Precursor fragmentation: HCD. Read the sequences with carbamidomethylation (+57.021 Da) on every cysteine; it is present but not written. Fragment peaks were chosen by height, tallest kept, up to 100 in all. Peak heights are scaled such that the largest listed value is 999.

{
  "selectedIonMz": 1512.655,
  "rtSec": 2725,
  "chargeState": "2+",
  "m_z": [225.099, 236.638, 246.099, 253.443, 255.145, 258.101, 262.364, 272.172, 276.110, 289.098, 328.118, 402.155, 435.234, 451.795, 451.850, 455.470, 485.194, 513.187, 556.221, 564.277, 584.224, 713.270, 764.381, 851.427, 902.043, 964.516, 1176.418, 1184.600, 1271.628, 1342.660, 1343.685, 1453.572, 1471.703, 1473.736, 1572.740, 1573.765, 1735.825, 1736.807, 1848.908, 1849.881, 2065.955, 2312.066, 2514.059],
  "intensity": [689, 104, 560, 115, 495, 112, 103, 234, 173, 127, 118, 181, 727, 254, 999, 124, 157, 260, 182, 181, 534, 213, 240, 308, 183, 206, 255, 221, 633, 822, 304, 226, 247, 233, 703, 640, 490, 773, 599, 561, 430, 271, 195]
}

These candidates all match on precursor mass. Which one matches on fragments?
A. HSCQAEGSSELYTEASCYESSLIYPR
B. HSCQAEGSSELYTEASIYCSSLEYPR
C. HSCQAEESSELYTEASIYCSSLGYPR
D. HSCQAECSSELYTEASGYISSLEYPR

HSCQAECSSELYTEASGYISSLEYPR (D). Compare the matched b and y ions: 8 for A, 10 for B, 7 for C and 19 for D.

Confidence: very high, 99%
Fragment assignments: 1342.660 = y12, 435.234 = y3, 1572.740 = y14, 225.099 = b2, 1271.628 = y11, 1848.908 = y16, 584.224 = b5, 255.145 = y2-NH3, 1735.825 = y15, 851.427 = y7, 2312.066 = y20, 513.187 = b4, 1176.418 = b10, 1471.703 = y13, 764.381 = y6, 272.172 = y2, 1184.600 = y10, 713.270 = b6, 964.516 = y8, 564.277 = y4, 485.194 = a4, 289.098 = CQ internal